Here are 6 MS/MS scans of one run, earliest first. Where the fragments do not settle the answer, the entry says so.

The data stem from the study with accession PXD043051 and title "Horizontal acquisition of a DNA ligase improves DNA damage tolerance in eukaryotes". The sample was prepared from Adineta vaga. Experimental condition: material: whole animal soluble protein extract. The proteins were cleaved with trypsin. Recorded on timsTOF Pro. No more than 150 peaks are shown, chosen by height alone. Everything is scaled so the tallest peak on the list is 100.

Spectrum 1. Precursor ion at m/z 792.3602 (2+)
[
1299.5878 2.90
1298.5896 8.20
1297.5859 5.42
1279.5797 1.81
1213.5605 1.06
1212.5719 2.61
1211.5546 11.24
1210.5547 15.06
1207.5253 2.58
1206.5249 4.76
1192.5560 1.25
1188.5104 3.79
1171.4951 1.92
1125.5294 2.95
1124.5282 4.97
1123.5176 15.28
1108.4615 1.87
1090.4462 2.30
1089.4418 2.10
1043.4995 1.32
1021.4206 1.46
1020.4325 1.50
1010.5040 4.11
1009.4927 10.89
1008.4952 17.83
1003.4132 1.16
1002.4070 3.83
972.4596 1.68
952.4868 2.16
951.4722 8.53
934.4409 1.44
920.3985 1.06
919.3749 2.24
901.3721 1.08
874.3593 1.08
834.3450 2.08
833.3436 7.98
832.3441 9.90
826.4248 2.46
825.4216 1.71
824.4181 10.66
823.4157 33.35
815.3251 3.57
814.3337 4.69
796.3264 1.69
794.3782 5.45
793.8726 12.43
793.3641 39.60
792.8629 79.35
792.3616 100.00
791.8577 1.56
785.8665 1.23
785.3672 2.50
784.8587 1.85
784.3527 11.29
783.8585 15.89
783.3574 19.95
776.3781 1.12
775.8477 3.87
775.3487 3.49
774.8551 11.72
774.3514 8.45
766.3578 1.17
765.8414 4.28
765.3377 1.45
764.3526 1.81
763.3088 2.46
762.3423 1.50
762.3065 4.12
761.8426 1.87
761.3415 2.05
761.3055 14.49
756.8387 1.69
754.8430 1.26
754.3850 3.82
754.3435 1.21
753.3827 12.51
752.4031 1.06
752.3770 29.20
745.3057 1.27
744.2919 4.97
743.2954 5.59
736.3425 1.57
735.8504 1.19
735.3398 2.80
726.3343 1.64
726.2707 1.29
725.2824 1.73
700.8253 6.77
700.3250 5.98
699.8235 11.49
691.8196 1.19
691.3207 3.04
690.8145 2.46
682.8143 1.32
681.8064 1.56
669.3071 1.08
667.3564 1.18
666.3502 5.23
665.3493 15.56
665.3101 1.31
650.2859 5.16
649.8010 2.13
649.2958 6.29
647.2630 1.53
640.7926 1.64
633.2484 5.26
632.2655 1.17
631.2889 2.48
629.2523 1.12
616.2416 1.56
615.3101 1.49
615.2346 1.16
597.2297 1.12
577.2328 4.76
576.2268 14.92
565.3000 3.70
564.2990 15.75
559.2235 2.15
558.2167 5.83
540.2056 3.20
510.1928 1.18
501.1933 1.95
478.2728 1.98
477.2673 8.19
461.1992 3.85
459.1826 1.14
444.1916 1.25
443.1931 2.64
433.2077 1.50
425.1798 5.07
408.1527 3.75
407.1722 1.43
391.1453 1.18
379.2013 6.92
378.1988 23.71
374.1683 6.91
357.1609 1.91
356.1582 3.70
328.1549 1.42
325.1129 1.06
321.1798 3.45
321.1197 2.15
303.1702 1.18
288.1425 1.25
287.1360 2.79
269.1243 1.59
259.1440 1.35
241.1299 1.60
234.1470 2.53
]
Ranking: no peptide assigned
Measured neutral mass: 1582.706 Da

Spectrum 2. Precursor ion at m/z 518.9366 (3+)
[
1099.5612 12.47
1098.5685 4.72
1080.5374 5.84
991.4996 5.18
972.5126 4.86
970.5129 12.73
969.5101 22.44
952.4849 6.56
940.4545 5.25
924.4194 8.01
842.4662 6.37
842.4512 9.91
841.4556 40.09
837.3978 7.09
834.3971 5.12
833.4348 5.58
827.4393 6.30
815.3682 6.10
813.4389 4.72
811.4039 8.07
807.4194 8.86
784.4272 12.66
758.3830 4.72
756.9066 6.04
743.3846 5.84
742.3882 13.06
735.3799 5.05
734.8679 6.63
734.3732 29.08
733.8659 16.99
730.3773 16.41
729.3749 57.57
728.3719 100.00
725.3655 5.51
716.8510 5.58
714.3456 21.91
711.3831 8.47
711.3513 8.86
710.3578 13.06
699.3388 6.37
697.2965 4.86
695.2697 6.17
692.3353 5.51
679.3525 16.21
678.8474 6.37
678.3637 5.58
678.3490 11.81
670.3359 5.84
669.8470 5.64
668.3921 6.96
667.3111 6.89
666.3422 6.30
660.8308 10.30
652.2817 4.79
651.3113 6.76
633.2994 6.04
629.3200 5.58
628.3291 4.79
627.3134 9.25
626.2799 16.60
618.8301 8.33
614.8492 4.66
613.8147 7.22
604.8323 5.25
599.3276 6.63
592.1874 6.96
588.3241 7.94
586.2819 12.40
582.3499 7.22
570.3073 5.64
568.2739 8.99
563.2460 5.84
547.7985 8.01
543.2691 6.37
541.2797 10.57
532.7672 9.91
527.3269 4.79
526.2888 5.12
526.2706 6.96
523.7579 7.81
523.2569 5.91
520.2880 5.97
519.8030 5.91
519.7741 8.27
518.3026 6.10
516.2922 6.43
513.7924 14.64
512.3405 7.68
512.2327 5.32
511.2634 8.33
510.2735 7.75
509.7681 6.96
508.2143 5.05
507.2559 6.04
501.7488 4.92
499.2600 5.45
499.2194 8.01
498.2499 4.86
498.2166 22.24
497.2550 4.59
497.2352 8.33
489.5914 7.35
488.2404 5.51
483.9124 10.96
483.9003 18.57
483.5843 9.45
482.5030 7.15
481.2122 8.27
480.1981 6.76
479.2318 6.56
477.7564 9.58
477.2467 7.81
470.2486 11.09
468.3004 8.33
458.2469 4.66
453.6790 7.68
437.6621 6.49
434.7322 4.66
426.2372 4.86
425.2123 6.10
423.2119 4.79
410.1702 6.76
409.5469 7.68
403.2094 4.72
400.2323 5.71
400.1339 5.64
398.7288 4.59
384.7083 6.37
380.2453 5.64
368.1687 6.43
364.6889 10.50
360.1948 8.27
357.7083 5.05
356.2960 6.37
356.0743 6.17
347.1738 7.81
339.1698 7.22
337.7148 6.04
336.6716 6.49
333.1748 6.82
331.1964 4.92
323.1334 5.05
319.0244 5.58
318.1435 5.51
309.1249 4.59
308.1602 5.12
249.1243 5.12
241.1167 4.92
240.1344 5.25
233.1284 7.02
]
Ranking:
1. AQEKEQLET(-18.01)LNNR	75%
2. AQEKEQLE(-18.01)TLNNR	5%
Measured neutral mass: 1553.788 Da
Peak annotations for the leading candidate: 364.6889 y6(2+), 403.2094 y3, 425.2123 int T(-18.01)LNN, 499.2600 y4-NH3, 516.2922 y4, 541.2797 y9-NH3(2+), 568.2739 b5-H2O, 586.2819 b5, 599.3276 y5, 604.8323 y10-H2O(2+), 669.8470 y11-NH3(2+), 678.3490 y11(2+), 678.8474 y11(2+) 13C, 710.3578 y6-H2O, 711.3513 y6-NH3, 714.3456 b6, 728.3719 y6, 729.3749 y6 13C, 730.3773 y6 13C2, 733.8659 y12-NH3(2+), 734.3732 y12-NH3(2+) 13C, 742.3882 y12(2+), 827.4393 b7, 841.4556 y7, 842.4662 y7 13C, 952.4849 y8-NH3, 969.5101 y8, 970.5129 y8 13C, 1080.5374 y9-H2O, 1098.5685 y9

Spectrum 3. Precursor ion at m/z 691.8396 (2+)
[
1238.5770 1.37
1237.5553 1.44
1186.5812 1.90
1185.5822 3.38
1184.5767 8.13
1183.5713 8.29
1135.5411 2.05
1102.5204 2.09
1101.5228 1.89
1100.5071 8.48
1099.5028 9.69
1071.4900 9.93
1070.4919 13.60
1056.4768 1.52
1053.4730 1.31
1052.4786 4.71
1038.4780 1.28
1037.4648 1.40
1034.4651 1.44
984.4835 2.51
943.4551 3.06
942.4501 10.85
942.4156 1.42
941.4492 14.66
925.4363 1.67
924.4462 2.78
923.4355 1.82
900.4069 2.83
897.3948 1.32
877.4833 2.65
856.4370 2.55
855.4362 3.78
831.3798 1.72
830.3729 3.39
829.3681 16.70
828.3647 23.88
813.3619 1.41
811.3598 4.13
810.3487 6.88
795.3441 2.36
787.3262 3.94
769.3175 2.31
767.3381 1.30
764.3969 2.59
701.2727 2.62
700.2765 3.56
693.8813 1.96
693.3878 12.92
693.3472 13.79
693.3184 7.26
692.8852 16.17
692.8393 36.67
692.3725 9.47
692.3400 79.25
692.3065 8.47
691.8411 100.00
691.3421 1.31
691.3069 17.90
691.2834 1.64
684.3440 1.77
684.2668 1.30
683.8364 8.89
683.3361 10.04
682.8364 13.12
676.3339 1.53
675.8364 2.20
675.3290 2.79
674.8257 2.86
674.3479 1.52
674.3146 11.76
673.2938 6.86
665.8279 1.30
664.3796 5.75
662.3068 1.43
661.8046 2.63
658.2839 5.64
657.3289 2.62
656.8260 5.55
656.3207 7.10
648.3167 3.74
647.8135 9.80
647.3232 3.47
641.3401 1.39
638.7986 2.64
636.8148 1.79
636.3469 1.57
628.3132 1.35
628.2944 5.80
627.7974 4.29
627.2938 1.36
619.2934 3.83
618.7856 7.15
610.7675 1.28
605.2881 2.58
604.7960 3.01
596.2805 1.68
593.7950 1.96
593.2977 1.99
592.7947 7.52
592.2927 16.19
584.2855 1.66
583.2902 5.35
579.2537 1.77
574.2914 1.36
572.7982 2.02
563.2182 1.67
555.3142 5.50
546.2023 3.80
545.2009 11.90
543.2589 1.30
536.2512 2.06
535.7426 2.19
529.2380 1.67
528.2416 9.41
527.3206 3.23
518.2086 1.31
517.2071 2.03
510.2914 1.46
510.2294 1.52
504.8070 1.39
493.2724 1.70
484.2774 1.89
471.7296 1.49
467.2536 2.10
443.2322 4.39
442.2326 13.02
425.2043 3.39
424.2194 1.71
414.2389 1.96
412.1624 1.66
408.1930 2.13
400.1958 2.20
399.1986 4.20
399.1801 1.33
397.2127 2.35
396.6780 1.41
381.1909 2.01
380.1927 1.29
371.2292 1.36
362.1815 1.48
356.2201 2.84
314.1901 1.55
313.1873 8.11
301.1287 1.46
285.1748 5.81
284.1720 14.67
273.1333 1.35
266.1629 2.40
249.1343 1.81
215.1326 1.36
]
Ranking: no confident match
Measured neutral mass: 1381.665 Da

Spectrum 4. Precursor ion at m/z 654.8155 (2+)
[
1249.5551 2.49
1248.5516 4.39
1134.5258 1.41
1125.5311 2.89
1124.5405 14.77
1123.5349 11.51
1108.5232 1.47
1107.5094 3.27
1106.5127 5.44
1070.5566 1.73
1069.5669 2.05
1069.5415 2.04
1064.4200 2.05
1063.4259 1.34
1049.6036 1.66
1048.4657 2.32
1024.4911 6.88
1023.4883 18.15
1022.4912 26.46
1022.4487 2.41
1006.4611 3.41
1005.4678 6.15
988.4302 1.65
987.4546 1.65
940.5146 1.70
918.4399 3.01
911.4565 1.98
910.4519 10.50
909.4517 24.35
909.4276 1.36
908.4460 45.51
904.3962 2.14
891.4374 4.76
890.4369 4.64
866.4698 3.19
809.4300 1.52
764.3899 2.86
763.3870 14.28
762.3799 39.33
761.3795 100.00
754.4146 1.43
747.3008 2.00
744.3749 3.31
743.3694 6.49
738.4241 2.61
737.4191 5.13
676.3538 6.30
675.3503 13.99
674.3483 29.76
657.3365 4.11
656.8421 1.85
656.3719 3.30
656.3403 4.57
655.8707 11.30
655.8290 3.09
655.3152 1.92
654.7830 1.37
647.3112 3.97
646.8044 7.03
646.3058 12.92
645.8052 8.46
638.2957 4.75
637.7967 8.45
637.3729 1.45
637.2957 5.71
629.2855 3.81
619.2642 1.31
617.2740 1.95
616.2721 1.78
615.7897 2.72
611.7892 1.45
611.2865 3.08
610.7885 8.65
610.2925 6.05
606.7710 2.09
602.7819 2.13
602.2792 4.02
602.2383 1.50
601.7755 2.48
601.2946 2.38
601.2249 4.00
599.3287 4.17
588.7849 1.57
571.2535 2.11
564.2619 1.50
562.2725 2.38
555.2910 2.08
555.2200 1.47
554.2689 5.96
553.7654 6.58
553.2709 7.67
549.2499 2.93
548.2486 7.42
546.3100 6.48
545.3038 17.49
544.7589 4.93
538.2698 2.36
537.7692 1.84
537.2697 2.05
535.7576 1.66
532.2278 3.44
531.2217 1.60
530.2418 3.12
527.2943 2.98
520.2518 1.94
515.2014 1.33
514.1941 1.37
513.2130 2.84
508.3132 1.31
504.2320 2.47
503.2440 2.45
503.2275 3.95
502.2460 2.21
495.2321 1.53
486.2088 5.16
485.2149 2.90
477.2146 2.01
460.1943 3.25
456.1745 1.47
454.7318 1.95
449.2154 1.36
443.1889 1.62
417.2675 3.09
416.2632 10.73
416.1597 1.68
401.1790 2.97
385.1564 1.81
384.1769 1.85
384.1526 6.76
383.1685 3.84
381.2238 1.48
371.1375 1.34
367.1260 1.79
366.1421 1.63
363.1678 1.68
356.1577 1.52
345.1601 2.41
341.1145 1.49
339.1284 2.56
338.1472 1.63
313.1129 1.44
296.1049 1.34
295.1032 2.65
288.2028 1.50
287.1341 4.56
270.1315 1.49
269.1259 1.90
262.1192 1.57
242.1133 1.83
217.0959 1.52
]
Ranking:
1. ANTNFSEEQIR	75%
Measured neutral mass: 1307.616 Da
Peak annotations: 262.1192 int NF, 269.1259 b3-H2O, 287.1341 b3, 288.2028 y2, 363.1678 int TNF, 383.1685 b4-H2O, 384.1526 b4-NH3, 385.1564 b4-NH3 13C, 401.1790 b4, 416.2632 y3, 417.2675 y3 13C, 454.7318 y7(2+), 520.2518 a5, 527.2943 y4-H2O, 530.2418 b5-H2O, 531.2217 b5-NH3, 545.3038 y4, 546.3100 y4 13C, 548.2486 b5, 549.2499 b5 13C, 553.2709 y9-H2O(2+), 553.7654 y9-NH3(2+), 554.2689 y9-NH3(2+) 13C, 562.2725 y9(2+), 610.2925 y10-H2O(2+), 610.7885 y10-NH3(2+), 611.2865 y10-NH3(2+) 13C, 611.7892 y10-NH3(2+) 13C2, 617.2740 b6-H2O, 645.8052 p-H2O(2+), 646.3058 p-NH3(2+), 646.8044 p-NH3(2+) 13C, 647.3112 p-NH3(2+) 13C2, 674.3483 y5, 675.3503 y5 13C, 676.3538 y5 13C2, 743.3694 y6-H2O, 744.3749 y6-H2O 13C, 747.3008 b7-NH3, 761.3795 y6, 762.3799 y6 13C, 763.3870 y6 13C2, 764.3899 y6 13C3, 890.4369 y7-H2O, 891.4374 y7-H2O 13C, 908.4460 y7, 909.4517 y7 13C, 910.4519 y7 13C2, 911.4565 y7 13C3, 1005.4678 y8-NH3, 1022.4912 y8, 1023.4883 y8 13C, 1024.4911 y8 13C2, 1106.5127 y9-NH3, 1107.5094 y9-NH3 13C, 1123.5349 y9, 1124.5405 y9 13C

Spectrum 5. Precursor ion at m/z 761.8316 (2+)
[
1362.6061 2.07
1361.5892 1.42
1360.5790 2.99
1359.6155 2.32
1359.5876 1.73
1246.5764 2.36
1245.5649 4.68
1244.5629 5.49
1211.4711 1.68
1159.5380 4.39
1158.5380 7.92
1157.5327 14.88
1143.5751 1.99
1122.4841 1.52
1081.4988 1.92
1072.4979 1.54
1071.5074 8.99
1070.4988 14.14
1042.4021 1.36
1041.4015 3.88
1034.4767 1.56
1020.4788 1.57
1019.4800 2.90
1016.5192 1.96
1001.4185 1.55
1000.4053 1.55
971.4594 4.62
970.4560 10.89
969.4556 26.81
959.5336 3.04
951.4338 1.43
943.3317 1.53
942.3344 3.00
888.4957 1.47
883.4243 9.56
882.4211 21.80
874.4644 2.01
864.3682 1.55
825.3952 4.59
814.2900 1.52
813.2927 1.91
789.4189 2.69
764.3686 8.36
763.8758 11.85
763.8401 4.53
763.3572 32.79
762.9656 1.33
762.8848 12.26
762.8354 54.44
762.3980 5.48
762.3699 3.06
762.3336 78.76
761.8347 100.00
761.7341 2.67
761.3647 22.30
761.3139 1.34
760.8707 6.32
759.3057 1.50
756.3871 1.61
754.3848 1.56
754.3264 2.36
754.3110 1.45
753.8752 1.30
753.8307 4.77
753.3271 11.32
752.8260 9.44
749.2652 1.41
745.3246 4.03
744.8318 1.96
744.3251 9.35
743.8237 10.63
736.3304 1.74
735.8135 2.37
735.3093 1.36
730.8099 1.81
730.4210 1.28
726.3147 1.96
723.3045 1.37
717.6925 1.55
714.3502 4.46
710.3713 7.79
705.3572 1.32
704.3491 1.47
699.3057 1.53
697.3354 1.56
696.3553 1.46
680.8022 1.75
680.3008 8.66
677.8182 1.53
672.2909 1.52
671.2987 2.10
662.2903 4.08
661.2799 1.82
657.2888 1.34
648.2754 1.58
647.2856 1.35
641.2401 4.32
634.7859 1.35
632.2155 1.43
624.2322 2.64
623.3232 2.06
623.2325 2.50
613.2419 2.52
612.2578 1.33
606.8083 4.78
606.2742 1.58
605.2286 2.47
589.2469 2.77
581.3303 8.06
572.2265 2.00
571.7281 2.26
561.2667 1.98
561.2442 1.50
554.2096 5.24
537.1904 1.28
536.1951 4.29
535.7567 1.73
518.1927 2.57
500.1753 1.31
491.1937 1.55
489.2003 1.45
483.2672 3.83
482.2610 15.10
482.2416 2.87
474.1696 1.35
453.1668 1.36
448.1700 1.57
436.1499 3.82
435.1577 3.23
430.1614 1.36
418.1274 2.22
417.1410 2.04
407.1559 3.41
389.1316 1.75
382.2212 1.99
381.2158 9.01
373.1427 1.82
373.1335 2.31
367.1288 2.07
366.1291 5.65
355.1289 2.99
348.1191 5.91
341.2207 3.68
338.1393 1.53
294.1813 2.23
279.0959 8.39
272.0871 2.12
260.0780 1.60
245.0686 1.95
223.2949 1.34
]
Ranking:
1. YN(+0.98)SSTSGDEVTSFK	99%
PTMs: deamidation on N2 | Cleavages seen: 12 of 13 | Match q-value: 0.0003 | Measured neutral mass: 1521.649 Da
Peak annotations: 279.0959 b2, 294.1813 y2, 338.1393 a3, 348.1191 b3-H2O, 366.1291 b3, 367.1288 b3 13C, 381.2158 y3, 382.2212 y3 13C, 389.1316 int SGDE, 453.1668 b4, 482.2610 y4, 483.2672 y4 13C, 535.7567 y10(2+), 536.1951 b5-H2O, 554.2096 b5, 581.3303 y5, 623.2325 b6-H2O, 641.2401 b6, 671.2987 y13-H2O(2+), 680.3008 y13(2+), 680.8022 y13(2+) 13C, 710.3713 y6, 752.8260 p-H2O(2+), 753.3271 p-NH3(2+), 753.8307 p-NH3(2+) 13C, 754.3264 p-NH3(2+) 13C2, 761.8347 p(2+), 762.3336 p(2+) 13C, 762.8354 p(2+) 13C2, 813.2927 b8, 814.2900 b8 13C, 825.3952 y7, 882.4211 y8, 883.4243 y8 13C, 942.3344 b9, 943.3317 b9 13C, 951.4338 y9-H2O, 969.4556 y9, 970.4560 y9 13C, 971.4594 y9 13C2, 1041.4015 b10, 1042.4021 b10 13C, 1070.4988 y10, 1071.5074 y10 13C, 1157.5327 y11, 1158.5380 y11 13C, 1159.5380 y11 13C2, 1211.4711 b12-H2O, 1244.5629 y12, 1245.5649 y12 13C, 1246.5764 y12 13C2, 1359.5876 y13

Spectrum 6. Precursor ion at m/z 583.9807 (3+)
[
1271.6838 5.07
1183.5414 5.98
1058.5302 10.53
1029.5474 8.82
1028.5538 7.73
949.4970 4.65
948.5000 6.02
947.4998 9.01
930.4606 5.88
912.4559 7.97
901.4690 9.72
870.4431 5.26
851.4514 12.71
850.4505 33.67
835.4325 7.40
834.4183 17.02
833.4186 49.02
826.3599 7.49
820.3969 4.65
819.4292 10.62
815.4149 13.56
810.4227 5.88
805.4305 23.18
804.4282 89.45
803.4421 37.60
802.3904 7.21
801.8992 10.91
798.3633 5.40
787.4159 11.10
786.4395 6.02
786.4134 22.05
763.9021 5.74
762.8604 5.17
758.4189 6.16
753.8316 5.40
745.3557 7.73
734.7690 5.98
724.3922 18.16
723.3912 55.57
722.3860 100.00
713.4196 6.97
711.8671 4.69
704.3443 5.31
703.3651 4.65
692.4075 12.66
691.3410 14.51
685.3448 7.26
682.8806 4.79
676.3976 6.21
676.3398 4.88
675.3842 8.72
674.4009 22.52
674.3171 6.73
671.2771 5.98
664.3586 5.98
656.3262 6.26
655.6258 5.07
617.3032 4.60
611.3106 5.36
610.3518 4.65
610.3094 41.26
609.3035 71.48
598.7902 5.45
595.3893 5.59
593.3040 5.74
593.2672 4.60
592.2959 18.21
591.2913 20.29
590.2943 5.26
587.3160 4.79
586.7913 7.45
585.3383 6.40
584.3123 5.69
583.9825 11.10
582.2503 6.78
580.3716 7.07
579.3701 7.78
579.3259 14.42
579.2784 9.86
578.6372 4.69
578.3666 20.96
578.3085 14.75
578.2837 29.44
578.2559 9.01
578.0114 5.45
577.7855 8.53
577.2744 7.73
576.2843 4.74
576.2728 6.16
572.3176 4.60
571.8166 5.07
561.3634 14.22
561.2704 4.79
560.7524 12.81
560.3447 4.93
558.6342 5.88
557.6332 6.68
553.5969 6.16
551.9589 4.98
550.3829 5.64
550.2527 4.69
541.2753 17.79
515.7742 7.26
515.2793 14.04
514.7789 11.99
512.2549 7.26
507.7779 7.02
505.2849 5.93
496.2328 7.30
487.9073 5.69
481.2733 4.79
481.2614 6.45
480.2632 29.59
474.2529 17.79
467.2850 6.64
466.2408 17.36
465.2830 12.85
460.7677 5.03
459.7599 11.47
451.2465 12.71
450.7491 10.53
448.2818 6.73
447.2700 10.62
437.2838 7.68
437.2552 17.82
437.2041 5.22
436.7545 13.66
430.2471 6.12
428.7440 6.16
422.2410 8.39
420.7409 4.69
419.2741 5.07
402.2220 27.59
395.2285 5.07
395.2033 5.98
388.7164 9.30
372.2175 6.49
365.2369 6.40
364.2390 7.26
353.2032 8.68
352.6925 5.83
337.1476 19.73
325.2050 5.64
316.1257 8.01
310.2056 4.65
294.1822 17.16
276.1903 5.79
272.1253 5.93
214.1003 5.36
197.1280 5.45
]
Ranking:
1. LLHTLNE(-18.01)PQIEWFK	90%
PTMs: dehydration on E7 | Cleavages seen: 10 of 13 | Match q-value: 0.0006 | Measured neutral mass: 1748.920 Da
Peak annotations: 294.1822 y2, 352.6925 y5-H2O(2+), 364.2390 b3, 402.2220 b7(2+), 447.2700 b4-H2O, 450.7491 b8(2+), 465.2830 b4, 466.2408 int HTLN, 474.2529 y7(2+), 480.2632 y3, 514.7789 b9(2+), 515.2793 b9(2+) 13C, 576.2843 int IEWF, 577.7855 y9-H2O(2+), 578.2837 y9-NH3(2+), 578.3085 p-NH3(3+), 578.3666 b5, 583.9825 p(3+), 584.3123 p(3+) 13C, 586.7913 y9(2+), 591.2913 y4-H2O, 609.3035 y4, 610.3094 y4 13C, 611.3106 y4 13C2, 674.4009 b6-H2O, 675.3842 b6-NH3, 685.3448 y11-NH3(2+), 692.4075 b6, 722.3860 y5, 723.3912 y5 13C, 724.3922 y5 13C2, 786.4134 b7-NH3, 787.4159 b7-NH3 13C, 803.4421 b7, 810.4227 y13-NH3(2+), 833.4186 y6-NH3, 834.4183 y6-NH3 13C, 850.4505 y6, 851.4514 y6 13C, 947.4998 y7, 948.5000 y7 13C, 949.4970 y7 13C2, 1028.5538 b9, 1058.5302 y8